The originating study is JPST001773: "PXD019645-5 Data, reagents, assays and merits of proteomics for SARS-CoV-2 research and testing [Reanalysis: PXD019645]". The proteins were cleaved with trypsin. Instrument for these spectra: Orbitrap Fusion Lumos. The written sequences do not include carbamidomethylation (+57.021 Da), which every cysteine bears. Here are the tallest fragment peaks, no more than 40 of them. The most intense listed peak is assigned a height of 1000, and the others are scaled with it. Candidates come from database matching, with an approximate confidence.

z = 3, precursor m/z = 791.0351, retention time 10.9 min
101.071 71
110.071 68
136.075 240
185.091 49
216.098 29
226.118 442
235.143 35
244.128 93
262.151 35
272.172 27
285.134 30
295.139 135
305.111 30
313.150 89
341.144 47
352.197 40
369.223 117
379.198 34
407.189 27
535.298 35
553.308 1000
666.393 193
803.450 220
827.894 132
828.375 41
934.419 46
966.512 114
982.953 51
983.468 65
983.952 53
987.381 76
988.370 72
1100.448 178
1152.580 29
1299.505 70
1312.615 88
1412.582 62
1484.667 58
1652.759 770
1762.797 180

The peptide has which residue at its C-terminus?
The residue is arginine (R).

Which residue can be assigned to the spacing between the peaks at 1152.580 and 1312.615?
The gap amounts to 160.035; the matching residue is cysteine (C) with carbamidomethylation at residue mass 160.031.

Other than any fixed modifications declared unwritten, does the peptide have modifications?
No reportable modification.

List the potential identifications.
GSVYPSQPAGDCWYHIPSPPR
Estimated probability: 99%
Alternative assignments: none found

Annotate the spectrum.
* 272.17 = y2
* 369.22 = y3
* 553.31 = y5
* 666.39 = y6
* 803.45 = y7
* 966.51 = y8
* 1152.58 = y9
* 1312.62 = y10
* 1484.67 = y12
* 1652.76 = y14
* 934.42 = y16 2+
* 982.95 = y17 2+
* 244.13 = b3
* 407.19 = b4
* 352.20 = y3-NH3
* 535.30 = y5-H2O
* 1762.80 = y15-H2O
* 226.12 = b3-H2O
* 379.20 = a4
* 185.09 = int PS
* 216.10 = int SQ
* 295.14 = int PSQ-H2O
* 313.15 = int PSQ
* 341.14 = int PAGD
* 101.07 = Imm-Q
* 110.07 = Imm-H
* 136.08 = Imm-Y

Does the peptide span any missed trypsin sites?
No site was missed.